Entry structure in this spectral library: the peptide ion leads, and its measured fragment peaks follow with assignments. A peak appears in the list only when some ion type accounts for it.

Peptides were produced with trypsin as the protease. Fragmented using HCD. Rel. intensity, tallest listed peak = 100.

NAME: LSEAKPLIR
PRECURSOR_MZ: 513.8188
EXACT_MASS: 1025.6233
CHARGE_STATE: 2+
# ProductMz	Int.	Ion
84.080	12	immonium K-NH3
86.096	42	immonium L/I
102.055	7	immonium E
173.127	16	a2
175.118	30	y1
183.112	8	b2-H2O
199.070	7	int SE-H2O
200.139	15	int AK
201.123	23	b2
217.082	7	int SE
288.118	7	int SEA
312.155	19	b3-H2O
330.166	5	b3
401.203	9	b4
404.756	21	y7-H2O++
413.760	14	y7++
448.270	9	y8-H2O++
457.277	63	y8++
498.339	100	y4
504.813	17	p-H2O++
626.436	27	y5
697.471	37	y6
826.514	27	y7
913.542	17	y8
Confidence: confident, 99%